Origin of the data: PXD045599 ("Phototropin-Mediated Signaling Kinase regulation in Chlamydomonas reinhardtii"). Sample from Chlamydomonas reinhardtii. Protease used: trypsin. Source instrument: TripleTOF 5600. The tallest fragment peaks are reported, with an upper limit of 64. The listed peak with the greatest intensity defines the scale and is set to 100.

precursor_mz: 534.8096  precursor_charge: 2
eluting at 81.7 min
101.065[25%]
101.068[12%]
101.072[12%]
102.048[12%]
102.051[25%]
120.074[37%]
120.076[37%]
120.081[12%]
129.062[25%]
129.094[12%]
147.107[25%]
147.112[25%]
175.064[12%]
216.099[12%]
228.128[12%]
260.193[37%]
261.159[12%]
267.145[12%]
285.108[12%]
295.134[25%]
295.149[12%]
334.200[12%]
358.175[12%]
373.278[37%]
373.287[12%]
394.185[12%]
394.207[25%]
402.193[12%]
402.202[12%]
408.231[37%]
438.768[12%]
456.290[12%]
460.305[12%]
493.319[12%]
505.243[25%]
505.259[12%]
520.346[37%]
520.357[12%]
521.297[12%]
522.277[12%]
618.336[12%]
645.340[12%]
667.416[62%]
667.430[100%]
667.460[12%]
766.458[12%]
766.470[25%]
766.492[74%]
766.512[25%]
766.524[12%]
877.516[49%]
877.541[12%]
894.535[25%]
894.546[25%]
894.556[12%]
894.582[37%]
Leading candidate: SSQVFFLLK
Confidence: high
Cleavages seen: 7 of 8
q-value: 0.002
Organism: Chlamydomonas reinhardtii
Neutral mass: 1067.605 Da
Residues whose order the peaks leave open: none
Interpreted peaks: 147.11 = y1 +K, 260.19 = y2 +L, 373.28 = y3 +L, 520.35 = y4 +F, 667.42 = y5 +F, 766.49 = y6 +V, 894.55 = y7 +Q, 402.20 = b4, 877.52 = y7-NH3, 101.07 = Imm-Q, 120.08 = Imm-F